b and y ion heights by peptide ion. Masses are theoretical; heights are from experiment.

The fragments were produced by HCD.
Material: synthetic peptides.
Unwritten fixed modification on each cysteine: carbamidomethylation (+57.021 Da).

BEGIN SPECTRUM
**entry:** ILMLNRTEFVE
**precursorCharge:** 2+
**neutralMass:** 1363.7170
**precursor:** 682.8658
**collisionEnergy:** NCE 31
| peak_mz | Abund | Ion |
| --- | --- | --- |
| 148.060 | 44 | y1 |
| 227.175 | 98 | b2 |
| 247.129 | 34 | y2 |
| 358.216 | 18 | b3 |
| 371.226 | 4 | b6^2+ |
| 394.197 | 4 | y3 |
| 471.300 | 3 | b4 |
| 486.271 | 15 | b8^2+ |
| 559.805 | 8 | b9^2+ |
| 569.782 | 2 | y9^2+ |
| 741.444 | 7 | b6 |
| 780.389 | 5 | y6 |
| 842.492 | 5 | b7 |
| 894.432 | 33 | y7 |
| 971.534 | 54 | b8 |
| 1007.516 | 47 | y8 |
| 1118.603 | 69 | b9 |
| 1138.556 | 100 | y9 |
| 1217.671 | 15 | b10 |
| 1251.640 | 15 | y10 |
END SPECTRUM

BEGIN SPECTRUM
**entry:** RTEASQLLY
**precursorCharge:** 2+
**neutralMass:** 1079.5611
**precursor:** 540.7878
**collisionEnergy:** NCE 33
| peak_mz | Abund | Ion |
| --- | --- | --- |
| 182.081 | 29 | y1 |
| 258.156 | 1 | b2 |
| 273.138 | 2 | b5^2+ |
| 295.165 | 16 | y2 |
| 337.167 | 4 | b6^2+ |
| 387.199 | 4 | b3 |
| 393.709 | 3 | b7^2+ |
| 408.249 | 1 | y3 |
| 458.236 | 9 | b4 |
| 545.268 | 8 | b5 |
| 673.326 | 100 | b6 |
| 786.410 | 100 | b7 |
| 899.495 | 22 | b8 |
END SPECTRUM

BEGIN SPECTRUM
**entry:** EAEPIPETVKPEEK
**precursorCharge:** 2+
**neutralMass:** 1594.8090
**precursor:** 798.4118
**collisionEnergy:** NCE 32
| peak_mz | Abund | Ion |
| --- | --- | --- |
| 201.087 | 15 | b2 |
| 276.155 | 7 | y2 |
| 330.130 | 11 | b3 |
| 502.251 | 26 | y4 |
| 528.782 | 55 | y9^2+ |
| 540.266 | 9 | b5 |
| 630.346 | 11 | y5 |
| 633.851 | 10 | y11^2+ |
| 729.414 | 5 | y6 |
| 830.462 | 8 | y7 |
| 959.504 | 6 | y8 |
| 1056.557 | 100 | y9 |
| 1169.641 | 4 | y10 |
| 1266.694 | 26 | y11 |
END SPECTRUM

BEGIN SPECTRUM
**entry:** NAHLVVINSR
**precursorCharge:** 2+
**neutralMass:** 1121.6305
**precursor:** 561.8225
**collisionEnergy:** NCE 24
| peak_mz | Abund | Ion |
| --- | --- | --- |
| 175.119 | 1 | y1 |
| 186.087 | 1 | b2 |
| 262.151 | 1 | y2 |
| 323.146 | 28 | b3 |
| 376.194 | 3 | y3 |
| 436.230 | 22 | b4 |
| 469.283 | 100 | y8^2+ |
| 489.278 | 8 | y4 |
| 504.801 | 7 | y9^2+ |
| 535.299 | 12 | b5 |
| 588.346 | 21 | y5 |
| 634.367 | 6 | b6 |
| 687.415 | 42 | y6 |
| 747.451 | 2 | b7 |
| 800.499 | 33 | y7 |
| 861.494 | 1 | b8 |
| 937.558 | 5 | y8 |
END SPECTRUM

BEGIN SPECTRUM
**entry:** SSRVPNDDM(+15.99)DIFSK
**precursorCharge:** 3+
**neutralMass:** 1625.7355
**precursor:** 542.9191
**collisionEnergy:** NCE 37
| peak_mz | Abund | Ion |
| --- | --- | --- |
| 147.113 | 42 | y1 |
| 175.071 | 5 | b2 |
| 234.145 | 87 | y2 |
| 264.150 | 16 | b5^2+ |
| 331.172 | 100 | b3 |
| 378.683 | 3 | y6^2+ |
| 378.685 | 3 | b7^2+ |
| 381.213 | 87 | y3 |
| 430.241 | 98 | b4 |
| 494.297 | 29 | y4 |
| 609.324 | 34 | y5 |
| 641.337 | 38 | b6 |
| 756.360 | 48 | y6 |
| 756.363 | 48 | b7 |
| 871.387 | 35 | y7 |
| 871.390 | 35 | b8 |
| 986.414 | 5 | y8 |
| 1133.453 | 11 | b10 |
END SPECTRUM

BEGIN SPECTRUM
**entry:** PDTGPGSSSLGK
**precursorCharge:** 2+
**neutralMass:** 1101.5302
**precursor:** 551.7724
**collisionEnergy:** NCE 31
| peak_mz | Abund | Ion |
| --- | --- | --- |
| 147.113 | 18 | y1 |
| 204.134 | 32 | y2 |
| 213.087 | 100 | b2 |
| 314.135 | 38 | b3 |
| 317.218 | 7 | y3 |
| 366.698 | 17 | y8^2+ |
| 371.156 | 20 | b4 |
| 395.209 | 8 | y9^2+ |
| 404.250 | 7 | y4 |
| 445.733 | 6 | y10^2+ |
| 491.282 | 11 | y5 |
| 578.314 | 7 | y6 |
| 612.262 | 3 | b7 |
| 635.336 | 11 | y7 |
| 732.389 | 67 | y8 |
| 789.410 | 52 | y9 |
| 890.458 | 71 | y10 |
| 899.411 | 4 | b10 |
| 1005.485 | 43 | y11 |
END SPECTRUM

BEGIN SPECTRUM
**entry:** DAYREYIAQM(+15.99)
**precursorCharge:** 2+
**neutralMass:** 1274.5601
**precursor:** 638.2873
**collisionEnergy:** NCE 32
| peak_mz | Abund | Ion |
| --- | --- | --- |
| 166.053 | 100 | y1 |
| 187.071 | 3 | b2 |
| 294.112 | 18 | y2 |
| 350.135 | 1 | b3 |
| 365.149 | 16 | y3 |
| 399.674 | 4 | b6^2+ |
| 456.217 | 1 | b7^2+ |
| 478.233 | 3 | y4 |
| 491.735 | 2 | b8^2+ |
| 506.236 | 11 | b4 |
| 635.278 | 18 | b5 |
| 770.339 | 22 | y6 |
| 798.342 | 64 | b6 |
| 911.426 | 80 | b7 |
| 926.440 | 2 | y7 |
| 982.463 | 73 | b8 |
| 1089.503 | 2 | y8 |
| 1110.521 | 37 | b9 |
END SPECTRUM

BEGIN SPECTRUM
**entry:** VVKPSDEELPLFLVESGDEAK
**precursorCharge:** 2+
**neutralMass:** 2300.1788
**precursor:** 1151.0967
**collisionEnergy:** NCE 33
| peak_mz | Abund | Ion |
| --- | --- | --- |
| 147.113 | 8 | y1 |
| 199.144 | 9 | b2 |
| 218.150 | 14 | y2 |
| 347.193 | 12 | y3 |
| 462.219 | 5 | y4 |
| 519.241 | 15 | y5 |
| 606.273 | 36 | y6 |
| 626.351 | 7 | b6 |
| 735.316 | 31 | y7 |
| 834.384 | 29 | y8 |
| 884.436 | 5 | b8 |
| 947.468 | 25 | y9 |
| 987.981 | 4 | y18^2+ |
| 997.520 | 10 | b9 |
| 1052.028 | 23 | y19^2+ |
| 1094.536 | 25 | y10 |
| 1207.620 | 8 | y11 |
| 1304.673 | 100 | y12 |
| 1417.757 | 14 | y13 |
| 1546.800 | 12 | y14 |
| 1675.843 | 10 | y15 |
| 1790.870 | 4 | y16 |
| 1877.901 | 5 | y17 |
| 1974.954 | 15 | y18 |
END SPECTRUM

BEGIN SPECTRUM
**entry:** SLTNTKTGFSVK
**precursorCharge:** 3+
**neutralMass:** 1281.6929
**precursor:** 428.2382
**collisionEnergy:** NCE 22
| peak_mz | Abund | Ion |
| --- | --- | --- |
| 147.113 | 2 | y1 |
| 201.123 | 11 | b2 |
| 246.181 | 1 | y2 |
| 302.171 | 1 | b3 |
| 319.679 | 1 | y6^2+ |
| 333.213 | 1 | y3 |
| 383.727 | 1 | y7^2+ |
| 434.250 | 2 | y8^2+ |
| 480.282 | 1 | y4 |
| 491.272 | 6 | y9^2+ |
| 517.262 | 1 | b5 |
| 537.303 | 2 | y5 |
| 541.796 | 100 | y10^2+ |
| 568.801 | 1 | b11^2+ |
| 598.338 | 7 | y11^2+ |
| 638.351 | 4 | y6 |
| 746.404 | 1 | b7 |
| 766.446 | 1 | y7 |
| 867.493 | 2 | y8 |
END SPECTRUM

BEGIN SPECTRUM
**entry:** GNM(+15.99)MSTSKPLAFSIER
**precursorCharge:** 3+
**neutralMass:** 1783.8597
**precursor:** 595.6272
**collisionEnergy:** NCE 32
| peak_mz | Abund | Ion |
| --- | --- | --- |
| 172.072 | 16 | b2 |
| 175.119 | 22 | y1 |
| 319.107 | 25 | b3 |
| 326.177 | 3 | y5^2+ |
| 417.246 | 6 | y3 |
| 466.764 | 18 | y8^2+ |
| 504.278 | 33 | y4 |
| 530.811 | 8 | y9^2+ |
| 574.327 | 14 | y10^2+ |
| 624.851 | 9 | y11^2+ |
| 651.346 | 35 | y5 |
| 668.367 | 40 | y12^2+ |
| 722.383 | 39 | y6 |
| 733.887 | 24 | y13^2+ |
| 807.405 | 14 | y14^2+ |
| 835.467 | 18 | y7 |
| 932.520 | 100 | y8 |
| 1147.647 | 6 | y10 |
END SPECTRUM

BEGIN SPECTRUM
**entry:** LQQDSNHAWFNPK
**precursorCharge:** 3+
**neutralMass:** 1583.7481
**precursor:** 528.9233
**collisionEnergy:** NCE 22
| peak_mz | Abund | Ion |
| --- | --- | --- |
| 147.113 | 1 | y1 |
| 242.150 | 24 | b2 |
| 244.166 | 2 | y2 |
| 358.208 | 1 | y3 |
| 370.208 | 2 | b3 |
| 381.700 | 1 | y6^2+ |
| 412.188 | 2 | b7^2+ |
| 447.707 | 2 | b8^2+ |
| 450.230 | 1 | y7^2+ |
| 485.235 | 6 | b4 |
| 505.277 | 2 | y4 |
| 507.251 | 1 | y8^2+ |
| 540.747 | 1 | b9^2+ |
| 550.767 | 6 | y9^2+ |
| 608.281 | 14 | y10^2+ |
| 671.302 | 1 | b11^2+ |
| 672.310 | 100 | y11^2+ |
| 691.356 | 4 | y5 |
| 736.339 | 15 | y12^2+ |
| 762.393 | 3 | y6 |
END SPECTRUM

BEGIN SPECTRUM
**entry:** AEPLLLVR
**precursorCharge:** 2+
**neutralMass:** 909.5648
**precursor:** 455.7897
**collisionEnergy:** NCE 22
| peak_mz | Abund | Ion |
| --- | --- | --- |
| 175.119 | 1 | y1 |
| 201.087 | 13 | b2 |
| 274.187 | 1 | y2 |
| 298.140 | 1 | b3 |
| 307.223 | 1 | y5^2+ |
| 355.750 | 100 | y6^2+ |
| 387.271 | 3 | y3 |
| 411.224 | 1 | b4 |
| 420.271 | 1 | y7^2+ |
| 500.355 | 7 | y4 |
| 524.308 | 1 | b5 |
| 613.440 | 2 | y5 |
| 637.392 | 1 | b6 |
| 710.492 | 29 | y6 |
| 839.535 | 1 | y7 |
END SPECTRUM